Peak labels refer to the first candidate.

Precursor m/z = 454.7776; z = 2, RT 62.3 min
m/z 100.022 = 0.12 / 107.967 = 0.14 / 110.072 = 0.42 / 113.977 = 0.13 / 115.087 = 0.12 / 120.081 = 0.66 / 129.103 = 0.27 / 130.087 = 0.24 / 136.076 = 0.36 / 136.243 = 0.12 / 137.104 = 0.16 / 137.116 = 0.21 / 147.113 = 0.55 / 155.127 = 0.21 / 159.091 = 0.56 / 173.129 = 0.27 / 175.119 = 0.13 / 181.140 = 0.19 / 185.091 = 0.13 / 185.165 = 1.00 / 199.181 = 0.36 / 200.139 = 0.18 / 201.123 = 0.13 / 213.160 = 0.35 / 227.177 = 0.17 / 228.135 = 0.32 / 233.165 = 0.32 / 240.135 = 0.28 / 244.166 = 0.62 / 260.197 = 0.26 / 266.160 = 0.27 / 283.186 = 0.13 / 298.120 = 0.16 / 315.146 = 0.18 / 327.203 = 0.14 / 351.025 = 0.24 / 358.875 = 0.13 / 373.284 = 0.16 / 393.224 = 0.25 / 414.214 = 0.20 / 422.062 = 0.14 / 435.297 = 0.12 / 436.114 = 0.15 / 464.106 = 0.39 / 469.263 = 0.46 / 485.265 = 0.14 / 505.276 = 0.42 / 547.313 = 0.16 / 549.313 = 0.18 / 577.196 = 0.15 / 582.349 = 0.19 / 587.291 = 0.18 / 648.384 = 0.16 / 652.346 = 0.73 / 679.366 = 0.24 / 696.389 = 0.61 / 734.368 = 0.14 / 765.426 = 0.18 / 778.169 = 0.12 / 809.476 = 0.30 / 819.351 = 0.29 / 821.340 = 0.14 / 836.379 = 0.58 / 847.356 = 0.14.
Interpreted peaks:
* 185.165 = a2
* 696.389 = y5
* 159.091 = imm(W)
* 469.263 = y3
* 213.160 = b2
* 809.476 = y6
* 266.160 = y2-NH3
* 679.366 = y5-NH3
* 137.116 = y1-H2O
* 155.127 = y1
* 414.214 = NLW internal
* 582.349 = y4
* 327.203 = b3
* 283.186 = y2
What it could be:
- VLNLWQK[+8.0142]: 0.99
Chemical formula: C37[13C]6H69N9[15N]2O10
Calculated mass: 907.5371 Da

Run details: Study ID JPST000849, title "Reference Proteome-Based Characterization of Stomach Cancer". Sampled organism(s): Homo sapiens. Sample details: strain: SNU-1; material: cells; health: stomach cancer; fraction: fraction 7. Protein digestion was performed with trypsin. The spectra come from Q Exactive, and fragmentation was by HCD.